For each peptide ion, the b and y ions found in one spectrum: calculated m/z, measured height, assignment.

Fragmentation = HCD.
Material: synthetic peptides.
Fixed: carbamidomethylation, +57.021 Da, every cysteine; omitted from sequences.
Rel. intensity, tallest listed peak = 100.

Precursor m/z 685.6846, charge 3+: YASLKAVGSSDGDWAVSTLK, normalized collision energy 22
147.1128 9 y1
235.1077 43 b2
260.1969 4 y2
322.1397 7 b3
361.2445 9 y3
402.7343 26 y7(2+)
435.2238 3 b4
439.2425 3 b9(2+)
448.2766 50 y4
460.2478 6 y8(2+)
482.7585 1 b10(2+)
488.7585 3 y9(2+)
540.2720 17 b11(2+)
546.2720 6 y10(2+)
547.3450 57 y5
563.3188 4 b5
568.7828 6 b12(2+)
589.7880 8 y11(2+)
618.3821 100 y6
626.2962 32 b13(2+)
633.3041 4 y12(2+)
634.3559 6 b6
661.8148 8 y13(2+)
719.3359 24 b14(2+)
733.4243 28 b7
754.8544 23 b15(2+)
790.4457 11 b8
804.4614 49 y7
810.9150 7 y16(2+)
847.9047 3 b17(2+)
867.4570 9 y17(2+)
877.4778 14 b9
898.4285 2 b18(2+)
910.9731 92 y18(2+)
919.4883 19 y8
946.4916 25 y19(2+)
964.5098 8 b10
976.5098 32 y9
1079.5367 8 b11
1091.5367 17 y10
1136.5582 4 b12
1178.5688 7 y11
1251.5852 30 b13
1322.6223 6 y13
1421.6907 1 y14

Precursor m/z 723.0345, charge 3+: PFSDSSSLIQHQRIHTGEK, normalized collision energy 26
147.1128 3 y1
245.1284 30 b2
332.1605 9 b3
434.2245 2 y4
447.1874 6 b4
571.2834 2 y5
673.8680 5 y11(2+)
773.9261 2 y13(2+)
817.4421 7 y14(2+)
860.9581 15 y15(2+)
867.4395 3 b15(2+)
918.4716 16 y16(2+)
961.9875 100 y17(2+)
1035.5217 39 y18(2+)

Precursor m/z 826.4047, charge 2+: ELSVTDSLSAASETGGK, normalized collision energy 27
243.1339 16 b2
261.1557 7 y3
330.1660 17 b3
362.2034 15 y4
429.2344 7 b4
491.2460 8 y5
578.2780 26 y6
649.3151 21 y7
705.3414 6 y15(2+)
720.3522 22 y8
807.3843 66 y9
920.4683 24 y10
1007.5004 33 y11
1122.5273 50 y12
1223.5750 100 y13
1322.6434 15 y14
1409.6754 30 y15

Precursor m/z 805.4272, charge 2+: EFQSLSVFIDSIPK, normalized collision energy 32
147.1128 7 y1
244.1656 100 y2
277.1183 12 b2
357.2496 6 y3
405.1768 14 b3
444.2816 18 y4
492.2089 8 b4
559.3086 20 y5
672.3926 15 y6
791.3934 2 b7
819.4611 54 y7
918.5295 28 y8
1005.5615 67 y9
1118.6456 19 y10
1205.6776 34 y11
1333.7362 5 y12

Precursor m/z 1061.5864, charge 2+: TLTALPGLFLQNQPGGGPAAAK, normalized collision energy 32
147.1128 4 y1
215.1390 30 b2
218.1499 9 y2
289.1870 6 y3
316.1867 21 b3
360.2242 2 y4
387.2238 42 b4
457.2769 11 y5
500.3079 20 b5
514.2984 8 y6
571.3198 6 y7
628.3413 5 y8
654.3821 4 b7
725.3940 100 y9
763.4097 1 y16(2+)
767.4662 2 b8
811.9361 30 y17(2+)
853.4526 7 y10
868.4781 3 y18(2+)
914.5346 2 b9
967.4955 17 y11
1027.6187 1 b10
1095.5542 11 y12
1155.6772 1 b11
1208.6382 14 y13
1355.7067 13 y14
1397.7787 1 b13
1468.7906 2 y15
1525.8121 4 y16
1622.8649 51 y17
1735.9490 1 y18
1806.9861 1 y19
1908.0338 1 y20

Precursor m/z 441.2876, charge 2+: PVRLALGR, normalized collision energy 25
175.1190 100 y1
197.1284 40 b2
232.1404 11 y2
343.2270 24 y6(2+)
345.2245 16 y3
353.2296 58 b3
354.2318 12 b7(2+)
392.7612 21 y7(2+)
416.2616 30 y4
466.3136 13 b4
529.3456 98 y5
537.3508 17 b5
650.4348 36 b6
707.4563 75 b7

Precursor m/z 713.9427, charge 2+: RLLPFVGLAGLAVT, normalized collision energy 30
120.0655 4 y1
219.1339 18 y2
383.2765 13 b3
392.2474 10 b7(2+)
448.7895 30 b8(2+)
484.3080 47 b9(2+)
512.8187 79 b10(2+)
569.3608 19 b11(2+)
604.8793 10 b12(2+)
627.3977 6 b5
726.4661 13 b6
783.4875 23 b7
896.5717 16 b8
967.6088 17 b9
1024.6302 100 b10
1137.7142 18 b11
1208.7513 47 b12
1307.8198 2 b13

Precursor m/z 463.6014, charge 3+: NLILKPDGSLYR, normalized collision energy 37
175.1190 15 y1
226.1368 1 y3(2+)
228.1343 13 b2
269.6528 1 y4(2+)
338.1823 12 y2
341.2183 4 b3
404.2034 17 y7(2+)
451.2664 7 y3
468.2509 14 y8(2+)
524.7929 1 y9(2+)
538.2984 5 y4
581.3350 1 y10(2+)
595.3198 58 y5
710.3468 17 y6
807.3995 100 y7
935.4945 7 y8
1048.5786 2 y9

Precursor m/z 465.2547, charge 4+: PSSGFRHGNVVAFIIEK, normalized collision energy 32
147.1128 25 y1
185.0921 7 b2
257.1295 6 b7(3+)
276.1554 13 y2
314.1510 17 b9(3+)
347.1738 5 b10(3+)
389.2395 24 y3
413.7014 5 b8(2+)
470.7228 100 b9(2+)
502.3235 13 y4
520.2570 53 b10(2+)
569.7913 10 b11(2+)
605.3098 11 b12(2+)
632.3151 5 b6
649.3920 19 y5
720.4291 35 y6
819.4974 4 y7

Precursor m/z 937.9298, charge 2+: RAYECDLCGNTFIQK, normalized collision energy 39
147.1128 15 y1
275.1714 11 y2
391.2088 5 b3
520.2514 15 b4
670.7715 10 b11(2+)
680.2820 8 b5
795.3090 100 b6
908.3931 39 b7
1068.4237 22 b8
1125.4452 17 b9
1239.4882 18 b10
1340.5358 9 b11
1487.6042 5 b12

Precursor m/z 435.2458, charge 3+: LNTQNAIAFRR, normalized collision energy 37
175.1190 100 y1
228.1343 24 b2
239.6479 2 y3(2+)
275.1664 20 y4(2+)
329.1819 4 b3
331.2201 5 y2
331.7085 15 y5(2+)
367.2270 21 y6(2+)
424.2485 45 y7(2+)
478.2885 8 y3
488.2778 33 y8(2+)
538.8016 75 y9(2+)
549.3256 23 y4
595.8231 62 y10(2+)
662.4097 12 y5
733.4468 8 y6
847.4897 10 y7
975.5483 2 y8

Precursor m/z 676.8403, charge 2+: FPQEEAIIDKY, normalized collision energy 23
182.0812 6 y1
245.1284 11 b2
310.1761 18 y2
373.1870 5 b3
425.2031 17 y3
502.2296 7 b4
538.2871 15 y4
554.7797 12 y9(2+)
586.3033 5 b10(2+)
603.3060 100 y10(2+)
631.2722 7 b5
651.3712 5 y5
702.3093 10 b6
722.4083 6 y6
815.3934 22 b7
851.4509 6 y7
928.4775 17 b8
980.4935 9 y8
1043.5044 20 b9
1108.5521 12 y9
1171.5994 2 b10
1205.6049 2 y10

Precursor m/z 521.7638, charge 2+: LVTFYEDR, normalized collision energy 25
175.1190 4 y1
213.1598 52 b2
290.1459 4 y2
291.6295 1 y4(2+)
314.2074 10 b3
365.1638 2 y5(2+)
415.6876 12 y6(2+)
419.1885 6 y3
461.2758 1 b4
465.2218 1 y7(2+)
582.2518 30 y4
624.3392 1 b5
729.3203 19 y5
753.3818 1 b6
830.3679 100 y6
868.4087 1 b7
929.4363 5 y7